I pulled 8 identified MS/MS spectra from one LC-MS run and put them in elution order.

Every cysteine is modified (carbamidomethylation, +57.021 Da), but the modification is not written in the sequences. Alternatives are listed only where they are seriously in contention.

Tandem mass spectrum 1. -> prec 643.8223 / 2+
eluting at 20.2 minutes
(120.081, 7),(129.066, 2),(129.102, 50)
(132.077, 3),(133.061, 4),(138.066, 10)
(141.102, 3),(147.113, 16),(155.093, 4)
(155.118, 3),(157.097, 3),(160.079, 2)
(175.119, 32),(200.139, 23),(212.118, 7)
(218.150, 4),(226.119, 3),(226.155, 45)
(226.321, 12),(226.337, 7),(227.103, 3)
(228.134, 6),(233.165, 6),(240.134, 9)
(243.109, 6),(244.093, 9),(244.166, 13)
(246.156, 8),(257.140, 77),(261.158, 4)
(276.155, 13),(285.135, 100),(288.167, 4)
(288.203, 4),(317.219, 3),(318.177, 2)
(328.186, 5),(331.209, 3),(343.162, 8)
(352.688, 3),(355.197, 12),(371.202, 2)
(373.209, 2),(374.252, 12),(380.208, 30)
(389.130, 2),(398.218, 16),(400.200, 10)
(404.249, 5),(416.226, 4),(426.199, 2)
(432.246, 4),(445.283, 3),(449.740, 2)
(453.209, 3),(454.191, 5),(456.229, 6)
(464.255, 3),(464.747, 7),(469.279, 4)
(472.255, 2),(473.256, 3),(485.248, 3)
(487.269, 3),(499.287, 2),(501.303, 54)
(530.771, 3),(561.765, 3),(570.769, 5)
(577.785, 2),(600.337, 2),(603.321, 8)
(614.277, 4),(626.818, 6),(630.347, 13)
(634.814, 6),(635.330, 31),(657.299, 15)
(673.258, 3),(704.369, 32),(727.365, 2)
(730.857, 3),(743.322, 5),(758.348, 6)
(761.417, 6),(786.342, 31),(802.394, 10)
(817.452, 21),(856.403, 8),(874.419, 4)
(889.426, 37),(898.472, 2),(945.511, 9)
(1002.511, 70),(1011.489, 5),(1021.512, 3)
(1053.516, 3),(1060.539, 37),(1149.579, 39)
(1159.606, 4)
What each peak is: Imm-F = 120.081, y1-H2O+ = 129.102, y1+ = 147.113, int PK = 226.155, int EP = 227.103, int FI-CO = 233.165, a2+ = 257.140, int FI = 261.158, y2+ = 276.155, b2+ = 285.135, int EPK = 355.197, b3-H2O+ = 380.208, int SGDE = 389.130, b3+ = 398.218, y3+ = 404.249, b4+ = 485.248, y4+ = 501.303, b10-H2O++ = 561.765, b10++ = 570.769, y5+ = 630.347, precursor-H2O++ = 634.814, b6+ = 657.299, y6-H2O+ = 727.365, a7+ = 758.348, b7+ = 786.342, y7+ = 802.394, y8+ = 889.426, y9+ = 1002.511, b9+ = 1011.489, y10+ = 1149.579
Possible identities:
1. HFISGDEPKEK (near certain, 99%)
Chemical formula: C57H87N15O19
Theoretical neutral mass: 1285.6303 Da
Matched intensity: 59%
Residues whose order the peaks leave open: G5-D6

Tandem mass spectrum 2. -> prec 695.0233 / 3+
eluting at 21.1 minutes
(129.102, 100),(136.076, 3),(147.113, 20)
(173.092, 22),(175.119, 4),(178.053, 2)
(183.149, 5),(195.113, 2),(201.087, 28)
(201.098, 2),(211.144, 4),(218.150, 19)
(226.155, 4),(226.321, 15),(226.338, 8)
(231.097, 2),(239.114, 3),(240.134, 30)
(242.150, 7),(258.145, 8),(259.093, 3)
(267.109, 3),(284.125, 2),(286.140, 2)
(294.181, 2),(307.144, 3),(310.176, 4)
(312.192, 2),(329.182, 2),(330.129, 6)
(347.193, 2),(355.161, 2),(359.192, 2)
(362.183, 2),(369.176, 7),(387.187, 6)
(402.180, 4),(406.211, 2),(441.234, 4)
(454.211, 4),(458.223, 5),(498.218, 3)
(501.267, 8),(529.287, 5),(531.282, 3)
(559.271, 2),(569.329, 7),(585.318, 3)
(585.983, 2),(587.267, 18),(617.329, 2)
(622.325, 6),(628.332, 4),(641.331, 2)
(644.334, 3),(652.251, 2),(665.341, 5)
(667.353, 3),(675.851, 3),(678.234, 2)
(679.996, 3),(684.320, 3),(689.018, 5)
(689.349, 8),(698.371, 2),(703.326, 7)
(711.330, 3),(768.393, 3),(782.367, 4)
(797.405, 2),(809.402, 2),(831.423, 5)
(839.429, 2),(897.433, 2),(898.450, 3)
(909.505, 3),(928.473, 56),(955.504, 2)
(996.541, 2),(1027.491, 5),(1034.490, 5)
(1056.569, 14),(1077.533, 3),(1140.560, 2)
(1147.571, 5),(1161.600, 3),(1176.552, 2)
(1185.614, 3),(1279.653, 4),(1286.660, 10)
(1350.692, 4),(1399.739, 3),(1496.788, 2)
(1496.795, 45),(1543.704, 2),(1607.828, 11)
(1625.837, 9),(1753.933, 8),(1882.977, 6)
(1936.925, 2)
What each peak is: y1-H2O+ = 129.102, y1+ = 147.113, a2+ = 173.092, int PL-CO = 183.149, b2+ = 201.087, int PL = 211.144, y2+ = 218.150, int KP = 226.155, int TE = 231.097, int EK-H2O = 240.134, int EK = 258.145, int EE = 259.093, int PGE = 284.125, y6-NH3++ = 286.140, int PLT-H2O = 294.181, int PLT = 312.192, y3-H2O+ = 329.182, b3+ = 330.129, y3+ = 347.193, int PGEA = 355.161, int TEK = 359.192, y4-NH3+ = 387.187, int EPLT = 441.234, b4+ = 458.223, y5+ = 501.267, a5+ = 559.271, int PLTEK = 569.329, y16+++ = 585.318, b5+ = 587.267, y17+++ = 628.332, b6+ = 684.320, precursor-H2O+++ = 689.018, precursor-NH3+++ = 689.349, y7+ = 703.326, b7+ = 797.405, y8+ = 831.423, b8+ = 898.450, y9+ = 928.473, b9+ = 1027.491, y10+ = 1056.569, y11+ = 1185.614, y12+ = 1286.660, y13+ = 1399.739, y14+ = 1496.795, y15-H2O+ = 1607.828, y15+ = 1625.837, y16+ = 1753.933, y17+ = 1882.977
Possible identities:
1. AEEKEPLTEKPKDSPGEAK (near certain, 99%)
Chemical formula: C89H147N23O34
Theoretical neutral mass: 2082.0481 Da
Matched intensity: 75%
Residues whose order the peaks leave open: A1-E2, D13-S14, P15-G16

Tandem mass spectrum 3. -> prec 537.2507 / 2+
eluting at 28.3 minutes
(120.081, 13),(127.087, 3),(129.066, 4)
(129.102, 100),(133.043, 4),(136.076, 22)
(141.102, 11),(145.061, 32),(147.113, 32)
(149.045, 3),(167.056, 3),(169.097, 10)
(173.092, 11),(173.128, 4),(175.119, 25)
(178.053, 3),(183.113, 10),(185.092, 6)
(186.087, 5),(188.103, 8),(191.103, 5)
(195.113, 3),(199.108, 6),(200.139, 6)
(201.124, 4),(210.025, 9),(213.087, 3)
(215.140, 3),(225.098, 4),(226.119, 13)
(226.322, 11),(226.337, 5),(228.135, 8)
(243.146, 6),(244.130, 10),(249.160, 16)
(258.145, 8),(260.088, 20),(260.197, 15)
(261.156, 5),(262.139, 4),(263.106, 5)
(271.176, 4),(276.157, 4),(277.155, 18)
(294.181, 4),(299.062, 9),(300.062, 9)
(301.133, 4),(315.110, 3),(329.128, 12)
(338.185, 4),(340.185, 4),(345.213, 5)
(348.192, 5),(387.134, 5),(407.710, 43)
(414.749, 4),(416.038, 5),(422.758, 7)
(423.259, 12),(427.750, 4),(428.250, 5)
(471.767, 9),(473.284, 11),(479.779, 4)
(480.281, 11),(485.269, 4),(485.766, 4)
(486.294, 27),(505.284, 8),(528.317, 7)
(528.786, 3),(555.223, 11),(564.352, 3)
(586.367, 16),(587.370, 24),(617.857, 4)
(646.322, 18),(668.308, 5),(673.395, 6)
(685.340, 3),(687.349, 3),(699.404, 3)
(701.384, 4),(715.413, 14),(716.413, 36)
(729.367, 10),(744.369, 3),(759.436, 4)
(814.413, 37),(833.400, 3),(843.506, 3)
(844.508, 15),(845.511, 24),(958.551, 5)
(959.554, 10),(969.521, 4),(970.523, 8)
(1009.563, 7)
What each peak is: y1-H2O+ = 129.102, Imm-C(cam) = 133.043, b2+ = 145.061, y1+ = 147.113, b3+ = 260.088, y2+ = 260.197, int PAC = 329.128, int PEI = 340.185, int CPE = 387.134, y7++ = 407.710, y4+ = 486.294, int PACPE = 555.223, y5+ = 646.322, int PACPEI = 668.308, y7+ = 814.413
Possible identities:
1. SGDPACPEIK (near certain, 99%)
Chemical formula: C44H72N12O17S
Theoretical neutral mass: 1072.4859 Da
Matched intensity: 36%
Residues whose order the peaks leave open: S1-G2, P4-A5, P7-E8
Likely co-fragmented peptide: INKELANIR (2+), giving y1+ = 175.119, b2+ = 228.135, y4+ = 473.284, b4+ = 485.269, y5+ = 586.367, y6+ = 715.413, y7+ = 843.506

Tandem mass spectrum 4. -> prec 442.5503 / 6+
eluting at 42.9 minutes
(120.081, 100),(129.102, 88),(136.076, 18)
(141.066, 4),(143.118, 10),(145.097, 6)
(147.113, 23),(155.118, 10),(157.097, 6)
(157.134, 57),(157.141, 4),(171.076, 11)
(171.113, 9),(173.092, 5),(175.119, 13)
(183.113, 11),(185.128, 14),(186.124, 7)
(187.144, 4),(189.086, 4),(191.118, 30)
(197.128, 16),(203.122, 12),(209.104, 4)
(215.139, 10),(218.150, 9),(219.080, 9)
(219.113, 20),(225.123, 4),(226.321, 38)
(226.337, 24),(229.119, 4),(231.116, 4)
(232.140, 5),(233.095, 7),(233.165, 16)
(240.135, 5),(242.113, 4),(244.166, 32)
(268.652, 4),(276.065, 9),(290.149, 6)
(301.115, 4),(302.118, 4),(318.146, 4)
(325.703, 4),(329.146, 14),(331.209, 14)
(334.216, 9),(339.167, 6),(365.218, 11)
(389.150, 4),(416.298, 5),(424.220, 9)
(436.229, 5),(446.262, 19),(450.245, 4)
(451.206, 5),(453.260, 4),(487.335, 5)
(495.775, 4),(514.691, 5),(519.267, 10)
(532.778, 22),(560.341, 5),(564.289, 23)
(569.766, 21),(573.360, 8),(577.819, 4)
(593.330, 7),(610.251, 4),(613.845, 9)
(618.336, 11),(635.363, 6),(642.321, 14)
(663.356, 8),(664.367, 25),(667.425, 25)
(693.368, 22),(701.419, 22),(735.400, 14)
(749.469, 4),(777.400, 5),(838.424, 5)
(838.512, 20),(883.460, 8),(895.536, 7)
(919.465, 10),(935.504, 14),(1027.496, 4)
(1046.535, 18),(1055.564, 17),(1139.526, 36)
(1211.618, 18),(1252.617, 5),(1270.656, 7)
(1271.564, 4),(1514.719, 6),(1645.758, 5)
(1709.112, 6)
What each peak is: Imm-F = 120.081, y1-H2O+ = 129.102, y1+ = 147.113, a2+ = 157.134, b2+ = 185.128, y2+ = 244.166, y10+++ = 424.220, b5+ = 436.229, b6+ = 564.289, a7+ = 635.363, b7+ = 663.356, b8+ = 777.400, y10+ = 1270.656, y12+ = 1514.719, y13+ = 1645.758
Possible identities:
1. LAHGGQVNLDMEDHRDEDFVKPK (very likely, 90%)
Chemical formula: C113H176N34O38S
Theoretical neutral mass: 2649.2605 Da
Matched intensity: 31%
Residues whose order the peaks leave open: L1-A2, H3-G5, L9-D10, E12-D13, H14-K21

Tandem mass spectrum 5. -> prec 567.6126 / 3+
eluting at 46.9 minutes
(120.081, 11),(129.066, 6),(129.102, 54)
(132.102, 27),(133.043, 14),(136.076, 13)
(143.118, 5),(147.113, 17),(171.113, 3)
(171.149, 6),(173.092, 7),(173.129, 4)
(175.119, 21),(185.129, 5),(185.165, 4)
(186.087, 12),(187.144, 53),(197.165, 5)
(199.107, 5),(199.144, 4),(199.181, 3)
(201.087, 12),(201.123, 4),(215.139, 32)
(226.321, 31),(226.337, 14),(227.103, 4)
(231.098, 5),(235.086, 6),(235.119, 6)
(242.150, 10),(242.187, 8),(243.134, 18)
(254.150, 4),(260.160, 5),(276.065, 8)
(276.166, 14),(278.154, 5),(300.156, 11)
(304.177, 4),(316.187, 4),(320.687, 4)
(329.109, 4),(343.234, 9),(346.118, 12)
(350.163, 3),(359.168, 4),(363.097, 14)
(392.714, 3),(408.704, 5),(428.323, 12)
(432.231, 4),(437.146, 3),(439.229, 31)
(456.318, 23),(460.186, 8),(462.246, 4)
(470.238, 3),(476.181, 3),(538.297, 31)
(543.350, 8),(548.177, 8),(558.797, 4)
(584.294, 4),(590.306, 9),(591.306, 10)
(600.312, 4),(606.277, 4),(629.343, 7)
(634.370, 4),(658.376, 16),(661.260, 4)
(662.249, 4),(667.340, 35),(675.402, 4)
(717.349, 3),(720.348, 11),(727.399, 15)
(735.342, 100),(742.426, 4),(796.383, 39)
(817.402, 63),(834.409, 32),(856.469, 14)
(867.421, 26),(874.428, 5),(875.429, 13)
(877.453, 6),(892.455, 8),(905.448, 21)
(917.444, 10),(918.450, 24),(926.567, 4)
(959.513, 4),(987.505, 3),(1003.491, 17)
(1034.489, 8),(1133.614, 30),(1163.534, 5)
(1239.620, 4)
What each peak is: Imm-F = 120.081, Imm-Y = 136.076, y1+ = 175.119, y2+ = 276.166, int VAE = 300.156, b2+ = 304.177, b6-H2O++ = 359.168, b7-H2O++ = 408.704, b3+ = 432.231, y3+ = 439.229, y4+ = 538.297, y5+ = 667.340, b6+ = 735.342, y6+ = 796.383, b7+ = 834.409, y7+ = 867.421, a8+ = 877.453, b8+ = 905.448, b9+ = 1034.489, b10+ = 1163.534
Possible identities:
1. RFQSTDVAEEVYTR (near certain, 99%)
Chemical formula: C73H113N21O26
Theoretical neutral mass: 1699.8166 Da
Matched intensity: 33%
Residues whose order the peaks leave open: R1-F2, S4-D6
Likely co-fragmented peptide: KITISDCGQL (2+), giving y1+ = 132.102, b2+ = 242.187, y2+ = 260.160, b3+ = 343.234, b4+ = 456.318, b5+ = 543.350, b6+ = 658.376, b8+ = 875.429, b9+ = 1003.491

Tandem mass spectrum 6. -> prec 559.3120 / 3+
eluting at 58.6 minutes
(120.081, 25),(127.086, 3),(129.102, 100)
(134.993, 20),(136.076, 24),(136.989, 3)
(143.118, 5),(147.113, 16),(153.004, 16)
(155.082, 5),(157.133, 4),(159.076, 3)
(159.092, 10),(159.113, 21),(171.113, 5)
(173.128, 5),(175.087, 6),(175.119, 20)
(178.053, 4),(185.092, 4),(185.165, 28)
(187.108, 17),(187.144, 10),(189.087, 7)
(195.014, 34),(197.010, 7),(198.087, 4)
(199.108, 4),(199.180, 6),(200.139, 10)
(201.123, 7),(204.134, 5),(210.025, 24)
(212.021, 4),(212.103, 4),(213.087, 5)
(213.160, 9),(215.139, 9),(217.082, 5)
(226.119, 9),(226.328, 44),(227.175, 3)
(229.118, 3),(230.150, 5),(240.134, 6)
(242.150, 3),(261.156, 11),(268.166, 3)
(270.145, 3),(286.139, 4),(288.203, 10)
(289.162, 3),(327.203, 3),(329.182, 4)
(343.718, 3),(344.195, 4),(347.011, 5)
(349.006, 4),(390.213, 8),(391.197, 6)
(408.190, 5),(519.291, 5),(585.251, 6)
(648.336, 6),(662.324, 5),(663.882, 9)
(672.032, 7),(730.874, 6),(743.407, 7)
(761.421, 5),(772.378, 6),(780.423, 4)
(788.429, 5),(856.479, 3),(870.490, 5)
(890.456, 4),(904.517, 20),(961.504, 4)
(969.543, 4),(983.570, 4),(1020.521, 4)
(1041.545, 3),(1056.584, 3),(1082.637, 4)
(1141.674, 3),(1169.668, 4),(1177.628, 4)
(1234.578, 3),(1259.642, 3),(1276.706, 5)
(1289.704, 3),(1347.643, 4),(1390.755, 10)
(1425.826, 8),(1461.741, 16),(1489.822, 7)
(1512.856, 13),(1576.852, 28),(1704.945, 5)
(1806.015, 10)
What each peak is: y1-H2O+ = 129.102, y1+ = 147.113, a2+ = 159.113, b2+ = 187.108, y2+ = 261.156, b3-H2O+ = 268.166, y3-CH4SO+ = 344.195, y3+ = 408.190, y14-NH3++ = 780.423, y9+ = 1020.521, y11+ = 1289.704, y12+ = 1390.755, y13-CH4SO+ = 1425.826, y13+ = 1489.822, y14-CH4SO+ = 1512.856, y14+ = 1576.852
Possible identities:
1. VSVTIRPGMTLLM(ox)NK (very likely, 85%)
2. VSVTIRPGM(ox)TLLMNK (long shot, 5%)
Same sequence; the site is what is uncertain.
Chemical formula: C72H130N20O21S2
Theoretical neutral mass: 1674.9161 Da
Matched intensity: 28%
Residues whose order the peaks leave open: I5-R6, P7-L12

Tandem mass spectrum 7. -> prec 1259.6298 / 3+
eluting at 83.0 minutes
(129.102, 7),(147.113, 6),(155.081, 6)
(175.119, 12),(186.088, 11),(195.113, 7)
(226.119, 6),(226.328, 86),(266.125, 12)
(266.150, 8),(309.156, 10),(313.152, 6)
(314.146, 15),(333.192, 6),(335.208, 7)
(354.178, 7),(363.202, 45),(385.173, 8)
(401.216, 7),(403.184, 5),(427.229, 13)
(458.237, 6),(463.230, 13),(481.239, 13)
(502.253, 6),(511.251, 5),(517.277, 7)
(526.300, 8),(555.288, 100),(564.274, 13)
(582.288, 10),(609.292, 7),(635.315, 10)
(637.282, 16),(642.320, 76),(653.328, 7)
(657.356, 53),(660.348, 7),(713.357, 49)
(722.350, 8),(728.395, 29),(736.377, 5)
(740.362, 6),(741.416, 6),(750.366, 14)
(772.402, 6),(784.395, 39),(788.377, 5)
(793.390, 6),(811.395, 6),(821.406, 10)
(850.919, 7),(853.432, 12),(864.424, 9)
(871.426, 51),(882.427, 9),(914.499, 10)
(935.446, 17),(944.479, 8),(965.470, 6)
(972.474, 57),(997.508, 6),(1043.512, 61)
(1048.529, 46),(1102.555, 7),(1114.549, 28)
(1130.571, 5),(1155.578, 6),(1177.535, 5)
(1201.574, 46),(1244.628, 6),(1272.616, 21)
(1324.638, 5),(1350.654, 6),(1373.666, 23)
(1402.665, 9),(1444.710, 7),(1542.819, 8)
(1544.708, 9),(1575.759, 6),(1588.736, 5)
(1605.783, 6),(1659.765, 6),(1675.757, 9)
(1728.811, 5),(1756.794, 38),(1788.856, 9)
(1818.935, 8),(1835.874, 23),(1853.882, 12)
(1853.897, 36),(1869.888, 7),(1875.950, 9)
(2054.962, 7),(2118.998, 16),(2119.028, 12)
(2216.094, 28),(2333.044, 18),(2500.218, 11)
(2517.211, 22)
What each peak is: y1-H2O+ = 129.102, y1+ = 147.113, b2+ = 186.088, int APG = 226.119, b3+ = 314.146, int TDSV = 403.184, b4+ = 427.229, int PGENL = 511.251, b5+ = 526.300, b10-H2O++ = 555.288, y6+ = 657.356, y7+ = 728.395, b7+ = 788.377, b15++ = 853.432, y9+ = 914.499, y11+ = 1130.571, y15+ = 1588.736, y16+ = 1675.757, y17+ = 1788.856, b16+ = 1818.935, b17+ = 1875.950
Possible identities:
1. GQQLVMMPNKHNVEVLGILSDDVETDSVAPGENLK (very likely, 90%)
Chemical formula: C161H266N44O56S2
Theoretical neutral mass: 3775.8761 Da
Matched intensity: 20%
Residues whose order the peaks leave open: G1-Q2, P8-V15, D21-E24, T25-D26, S27-V28, P30-L34

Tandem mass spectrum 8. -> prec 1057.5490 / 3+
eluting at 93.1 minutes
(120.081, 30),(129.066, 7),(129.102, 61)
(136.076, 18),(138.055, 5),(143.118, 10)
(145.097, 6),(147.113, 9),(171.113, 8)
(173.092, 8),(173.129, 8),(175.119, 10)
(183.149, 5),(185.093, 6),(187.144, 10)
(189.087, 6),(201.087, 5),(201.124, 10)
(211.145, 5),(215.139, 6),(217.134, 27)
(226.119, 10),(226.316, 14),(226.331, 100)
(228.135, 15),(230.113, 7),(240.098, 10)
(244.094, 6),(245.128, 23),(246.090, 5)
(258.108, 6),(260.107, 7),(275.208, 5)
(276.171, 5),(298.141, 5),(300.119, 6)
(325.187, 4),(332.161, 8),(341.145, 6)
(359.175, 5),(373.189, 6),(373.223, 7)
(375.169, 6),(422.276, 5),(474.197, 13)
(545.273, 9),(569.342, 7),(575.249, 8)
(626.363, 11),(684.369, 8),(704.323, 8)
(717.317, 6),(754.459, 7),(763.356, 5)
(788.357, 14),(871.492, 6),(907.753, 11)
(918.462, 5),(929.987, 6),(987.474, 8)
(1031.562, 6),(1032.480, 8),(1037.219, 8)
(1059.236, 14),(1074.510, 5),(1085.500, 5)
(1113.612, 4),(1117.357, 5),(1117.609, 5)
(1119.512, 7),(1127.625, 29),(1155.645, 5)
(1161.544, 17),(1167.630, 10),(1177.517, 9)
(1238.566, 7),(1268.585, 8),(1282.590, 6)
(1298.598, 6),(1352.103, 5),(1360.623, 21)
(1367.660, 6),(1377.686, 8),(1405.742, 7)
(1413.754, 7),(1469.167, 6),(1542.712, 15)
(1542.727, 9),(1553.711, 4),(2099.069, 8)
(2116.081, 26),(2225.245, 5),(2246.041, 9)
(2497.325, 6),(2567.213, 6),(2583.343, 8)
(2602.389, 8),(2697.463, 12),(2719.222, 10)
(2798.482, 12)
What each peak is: Imm-F = 120.081, Imm-Y = 136.076, a2+ = 143.118, b2+ = 171.113, y1+ = 175.119, b3+ = 228.135, y5-H2O++ = 276.171, b4+ = 375.169, y5+ = 569.342, y6+ = 626.363, y7+ = 754.459, y10+ = 1127.625, b12-NH3+ = 1367.660
Possible identities:
1. GLGM(ox)TLSYLFREPATINYPFEKGPLSPR (very likely, 90%)
Chemical formula: C146H224N36O41S
Theoretical neutral mass: 3169.6270 Da
Matched intensity: 16%
Residues whose order the peaks leave open: G1-L2, T5-Y18, P19-E21, P24-P27

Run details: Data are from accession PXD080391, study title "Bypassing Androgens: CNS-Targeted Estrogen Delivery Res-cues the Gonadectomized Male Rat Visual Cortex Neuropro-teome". Origin (species): Rattus norvegicus. Experimental condition: strain: Brown Norway; material: visual cortex; treatment: orchiectomy. The digestion used trypsin. MS instrument: Orbitrap Exploris 480.